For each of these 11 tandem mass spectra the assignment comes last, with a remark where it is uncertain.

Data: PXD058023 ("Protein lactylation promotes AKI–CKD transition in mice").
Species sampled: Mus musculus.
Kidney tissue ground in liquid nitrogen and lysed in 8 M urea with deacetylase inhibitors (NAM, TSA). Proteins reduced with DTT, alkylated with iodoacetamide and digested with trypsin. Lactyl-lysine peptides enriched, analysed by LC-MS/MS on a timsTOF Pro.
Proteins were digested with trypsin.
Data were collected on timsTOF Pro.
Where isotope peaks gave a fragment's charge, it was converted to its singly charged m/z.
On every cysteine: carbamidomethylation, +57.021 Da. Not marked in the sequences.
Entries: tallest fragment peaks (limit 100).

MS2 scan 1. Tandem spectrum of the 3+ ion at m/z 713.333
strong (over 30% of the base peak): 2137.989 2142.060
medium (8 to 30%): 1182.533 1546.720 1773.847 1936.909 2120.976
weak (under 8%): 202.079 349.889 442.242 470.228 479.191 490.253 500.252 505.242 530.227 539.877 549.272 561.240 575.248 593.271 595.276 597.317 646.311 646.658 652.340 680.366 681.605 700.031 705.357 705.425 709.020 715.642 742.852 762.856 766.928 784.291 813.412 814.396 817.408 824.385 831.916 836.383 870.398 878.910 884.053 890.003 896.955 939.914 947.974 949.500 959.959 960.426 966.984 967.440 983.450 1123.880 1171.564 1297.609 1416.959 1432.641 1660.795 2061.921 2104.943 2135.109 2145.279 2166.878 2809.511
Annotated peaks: 490.253 y4 | 705.357 y6 +NT | 836.383 y7 +M | 967.440 y8 +M | 1546.720 y12 | 1773.847 y14 +NL | 1936.909 y15 +Y | 646.311 y15^3+ | 202.079 b2 +SN | 479.191 b4 +YN | 1171.564 b9 | 1432.641 y11-17 | 878.910 y14-17^2+ | 959.959 y15-18^2+ | 960.426 y15-17^2+ | 575.248 b5-17 | 2137.989 parent | 505.242 int. NYNL
Sequence: SNYNLPMHK[hydroxyisobutyryl]MMNTDLSR, 0.80

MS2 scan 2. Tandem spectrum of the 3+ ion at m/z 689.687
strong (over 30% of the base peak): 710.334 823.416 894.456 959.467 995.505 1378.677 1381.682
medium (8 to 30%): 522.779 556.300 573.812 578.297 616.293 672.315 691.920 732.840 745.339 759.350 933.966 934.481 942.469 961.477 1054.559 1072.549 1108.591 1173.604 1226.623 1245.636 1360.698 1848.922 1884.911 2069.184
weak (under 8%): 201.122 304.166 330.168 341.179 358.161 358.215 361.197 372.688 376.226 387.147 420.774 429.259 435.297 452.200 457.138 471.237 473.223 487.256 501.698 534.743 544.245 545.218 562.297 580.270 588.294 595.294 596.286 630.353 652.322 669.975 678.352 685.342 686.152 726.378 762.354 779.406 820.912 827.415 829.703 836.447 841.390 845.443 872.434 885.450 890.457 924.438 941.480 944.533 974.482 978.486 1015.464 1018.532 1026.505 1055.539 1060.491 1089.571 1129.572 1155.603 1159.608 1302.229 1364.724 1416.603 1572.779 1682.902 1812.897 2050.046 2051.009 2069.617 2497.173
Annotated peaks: 710.334 y6 | 823.416 y7 +L | 894.456 y8 +A | 995.505 y9 +T | 1108.591 y10 +I | 726.378 y12^2+ +EK[hydroxyisobutyryl] | 890.457 y15^2+ +AQE | 933.966 y16^2+ +S | 201.122 b2 +SL | 487.256 b5 +SAQ | 616.293 b6 +E | 745.339 b7 +E | 959.467 b8 +K[hydroxyisobutyryl] | 1072.549 b9 +I | 1173.604 b10 +T | 978.486 y9-17 | 1848.922 y16-18 | 341.179 b4-18 | 471.237 b8-18^2+ | 1054.559 b9-18 | 1055.539 b9-17 | 1155.603 b10-18 | 578.297 b10-18^2+ | 1226.623 b11-18 | 588.294 a6 | 358.161 int. LDE | 387.147 int. QEE | 473.223 int. EEK[hydroxyisobutyryl]
Sequence: SLSAQEEK[hydroxyisobutyryl]ITALDEFATK, 0.90
Modifications: hydroxyisobutyrylation on K8
Cleavages seen: 10 of 17

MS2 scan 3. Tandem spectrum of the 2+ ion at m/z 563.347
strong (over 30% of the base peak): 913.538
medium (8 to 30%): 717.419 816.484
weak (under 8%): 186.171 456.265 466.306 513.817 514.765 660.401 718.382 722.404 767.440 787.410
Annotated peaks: 660.401 y5 | 717.419 y6 +G | 816.484 y7 +V | 913.538 y8 +P | 513.817 y9^2+ +L | 466.306 b5
Sequence: VLPVGGIK[hydroxyisobutyryl]EK, 0.80; VLPVGGIKEK[hydroxyisobutyryl], 0.10
These differ only in where the modification sits.

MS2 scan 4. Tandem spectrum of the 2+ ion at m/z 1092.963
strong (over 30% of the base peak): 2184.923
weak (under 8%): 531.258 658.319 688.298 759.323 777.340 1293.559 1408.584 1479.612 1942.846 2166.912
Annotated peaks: 658.319 y5 | 1293.559 y9 | 1408.584 y10 +D | 1479.612 y11 +A | 777.340 b7 | 688.298 b6-18 | 759.323 b7-18 | 2184.923 parent
Sequence: ENYGELADCCTK[hydroxyisobutyryl]QEPER, 0.40

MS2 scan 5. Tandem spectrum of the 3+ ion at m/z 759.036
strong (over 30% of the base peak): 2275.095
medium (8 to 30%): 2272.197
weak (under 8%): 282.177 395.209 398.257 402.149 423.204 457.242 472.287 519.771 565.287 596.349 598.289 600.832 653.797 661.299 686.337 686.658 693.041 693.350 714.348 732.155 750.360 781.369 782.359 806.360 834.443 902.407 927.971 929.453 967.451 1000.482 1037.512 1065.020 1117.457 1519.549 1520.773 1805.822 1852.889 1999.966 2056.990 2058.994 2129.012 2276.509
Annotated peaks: 472.287 y4 | 1037.512 y10 | 1852.889 y16 | 1999.966 y17 +F | 1000.482 y17^2+ | 2056.990 y18 +G | 686.337 y18^3+ | 423.204 b4 | 902.407 b16^2+ | 395.209 a4 | 2275.095 parent
Sequence: FAGFCQK[hydroxyisobutyryl]IAEGAHQGDPLSR, 0.35

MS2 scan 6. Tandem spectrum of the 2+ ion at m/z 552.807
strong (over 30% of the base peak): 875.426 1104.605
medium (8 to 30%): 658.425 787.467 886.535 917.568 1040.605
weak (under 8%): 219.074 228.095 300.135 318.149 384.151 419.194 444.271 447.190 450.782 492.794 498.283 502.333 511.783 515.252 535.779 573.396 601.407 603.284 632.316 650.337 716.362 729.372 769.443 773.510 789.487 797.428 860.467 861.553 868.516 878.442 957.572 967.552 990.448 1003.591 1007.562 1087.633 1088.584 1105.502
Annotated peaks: 502.333 y3 +LK[hydroxyisobutyryl]R | 601.407 y4 +V | 658.425 y5 +G | 787.467 y6 +E | 886.535 y7 +V | 957.572 y8 +A | 318.149 b3 +M[Oxidation]AV | 447.190 b4 +E | 603.284 b6 +GV | 716.362 b7 +L | 868.516 y7-18 | 300.135 b3-18 | 419.194 a4 | 1104.605 parent
Sequence: M[Oxidation]AVEGVLK[hydroxyisobutyryl]R, 0.90
Modifications: oxidation on M1 and hydroxyisobutyrylation on K8
Cleavages seen: 7 of 8

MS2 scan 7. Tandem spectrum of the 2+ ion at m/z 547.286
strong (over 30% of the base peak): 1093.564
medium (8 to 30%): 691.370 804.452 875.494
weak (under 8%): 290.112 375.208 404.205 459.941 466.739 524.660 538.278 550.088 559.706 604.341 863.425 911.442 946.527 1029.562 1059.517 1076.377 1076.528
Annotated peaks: 604.341 y5 | 691.370 y6 +S | 804.452 y7 +I | 875.494 y8 +A | 946.527 y9 +A | 290.112 b3 +M[Oxidation]AA | 538.278 parent-18^2+ | 1093.564 parent
Sequence: M[Oxidation]AAISK[hydroxyisobutyryl]ASGR, 0.85
Modifications: oxidation on M1 and hydroxyisobutyrylation on K6
Cleavages seen: 5 of 9

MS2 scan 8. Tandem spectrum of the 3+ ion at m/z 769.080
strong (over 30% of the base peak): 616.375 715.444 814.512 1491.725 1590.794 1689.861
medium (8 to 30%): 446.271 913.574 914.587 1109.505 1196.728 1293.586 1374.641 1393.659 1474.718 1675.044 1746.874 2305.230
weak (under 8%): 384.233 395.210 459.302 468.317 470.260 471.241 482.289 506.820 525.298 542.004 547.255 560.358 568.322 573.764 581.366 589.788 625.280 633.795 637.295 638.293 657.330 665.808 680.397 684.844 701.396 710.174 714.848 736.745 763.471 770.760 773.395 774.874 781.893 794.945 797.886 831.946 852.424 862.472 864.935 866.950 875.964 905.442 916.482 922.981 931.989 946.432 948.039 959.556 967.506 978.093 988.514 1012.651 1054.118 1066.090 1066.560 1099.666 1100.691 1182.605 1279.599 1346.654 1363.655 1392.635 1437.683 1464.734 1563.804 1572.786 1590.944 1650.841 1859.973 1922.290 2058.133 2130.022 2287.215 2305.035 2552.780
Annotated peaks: 446.271 y3 +GK[hydroxyisobutyryl]R | 616.375 y5 +GL | 715.444 y6 +V | 814.512 y7 +V | 913.574 y8 +V | 1012.651 y9 +V | 506.820 y9^2+ | 1099.666 y10 +S | 1196.728 y11 +P | 862.472 y15^2+ | 1109.505 b9 | 1293.586 b11 +PS | 1392.635 b12 +V | 1491.725 b13 +V | 1590.794 b14 +V | 1689.861 b15 +V | 1746.874 b16 +G | 1859.973 b17 +L | 638.293 b11-18^2+ | 1374.641 b12-18 | 1474.718 b13-17 | 1572.786 b14-18 | 864.935 b16-18^2+ | 2305.230 parent | 581.366 int. PSVVVV
Sequence: TFYGLHQDFPSVVVVGLGK[hydroxyisobutyryl]R, 0.90
Modifications: hydroxyisobutyrylation on K19
Cleavages seen: 10 of 19

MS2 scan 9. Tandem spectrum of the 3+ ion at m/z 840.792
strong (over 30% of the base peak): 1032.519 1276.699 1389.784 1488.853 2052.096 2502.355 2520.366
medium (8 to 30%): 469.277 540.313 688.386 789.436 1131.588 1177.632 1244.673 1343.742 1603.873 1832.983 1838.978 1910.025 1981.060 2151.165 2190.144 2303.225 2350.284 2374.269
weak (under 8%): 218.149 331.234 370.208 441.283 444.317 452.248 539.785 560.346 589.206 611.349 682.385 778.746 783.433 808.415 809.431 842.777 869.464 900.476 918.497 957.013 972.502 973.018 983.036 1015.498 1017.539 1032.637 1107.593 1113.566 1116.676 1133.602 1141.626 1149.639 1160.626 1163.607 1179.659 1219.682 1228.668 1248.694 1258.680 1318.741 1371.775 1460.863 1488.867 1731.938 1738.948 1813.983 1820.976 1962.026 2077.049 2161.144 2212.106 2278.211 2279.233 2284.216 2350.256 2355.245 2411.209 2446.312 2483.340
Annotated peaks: 218.149 y2 +AK | 331.234 y3 +L | 444.317 y4 +I | 688.386 y6 +ED | 789.436 y7 +T | 1032.519 y9 +DQ | 1131.588 y10 +V | 1244.673 y11 +L | 1343.742 y12 +V | 869.464 y16^2+ | 1838.978 y17 +T | 1910.025 y18 +A | 1981.060 y19 +A | 2052.096 y20 +A | 2151.165 y21 +V | 2279.233 y22 +Q | 2350.256 y23 +A | 370.208 b4 | 469.277 b5 +V | 540.313 b6 +A | 611.349 b7 +A | 682.385 b8 +A | 783.433 b9 +T | 539.785 b12^2+ +GHT | 1177.632 b13 +V | 1276.699 b14 +V | 1389.784 b15 +L | 1488.853 b16 +V | 1603.873 b17 +D | 1731.938 b18 +Q | 1832.983 b19 +T | 1962.026 b20 +E | 2077.049 b21 +D | 2190.144 b22 +I | 2303.225 b23 +L | 2374.269 b24 +A | 1015.498 y9-17 | 1820.976 y17-18 | 1017.539 y20-18^2+ | 2446.312 y24-17 | 452.248 b5-17 | 1258.680 b14-18 | 1371.775 b15-18 | 441.283 a5 | 1149.639 a13 | 1460.863 a16 | 2520.366 parent
Sequence: GIAQVAAATGHTVVLVDQTEDILAK, 0.99
Modifications: none
Cleavages seen: 21 of 24

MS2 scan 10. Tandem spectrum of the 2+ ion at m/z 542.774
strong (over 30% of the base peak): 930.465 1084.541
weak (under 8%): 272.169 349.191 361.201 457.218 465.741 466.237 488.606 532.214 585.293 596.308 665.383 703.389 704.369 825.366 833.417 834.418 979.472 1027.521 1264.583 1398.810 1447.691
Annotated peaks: 361.201 y2 +WR | 704.369 y4 +K[hydroxyisobutyryl]E | 833.417 y5 +E | 930.465 y6 +P | 465.741 y6^2+ | 1027.521 y7 +P | 457.218 y6-17^2+ | 1084.541 parent
Sequence: GPPEK[hydroxyisobutyryl]EWR, 0.90
Modifications: hydroxyisobutyrylation on K5
Cleavages seen: 5 of 7

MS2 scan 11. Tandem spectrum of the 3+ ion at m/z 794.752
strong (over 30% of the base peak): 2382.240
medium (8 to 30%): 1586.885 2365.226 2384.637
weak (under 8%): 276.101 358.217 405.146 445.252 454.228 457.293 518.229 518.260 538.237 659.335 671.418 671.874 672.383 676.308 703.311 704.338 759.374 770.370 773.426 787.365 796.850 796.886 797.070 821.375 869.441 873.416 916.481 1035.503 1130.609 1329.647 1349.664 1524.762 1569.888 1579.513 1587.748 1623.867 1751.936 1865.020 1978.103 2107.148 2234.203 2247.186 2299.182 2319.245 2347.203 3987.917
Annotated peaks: 1623.867 y13 | 1751.936 y14 +Q | 1865.020 y15 +L | 1978.103 y16 +L | 2107.148 y17 +E | 276.101 b2 +M[Oxidation]Q | 405.146 b3 +E | 518.229 b4 +L | 759.374 b6 +LQ | 454.228 b4-64 | 2382.240 parent
Sequence: M[Oxidation]QELLQTQDFSK[hydroxyisobutyryl]FQALKPK, 0.20; M[Oxidation]QELLQTQDFSKFQALK[hydroxyisobutyryl]PK, 0.15
These differ only in where the modification sits.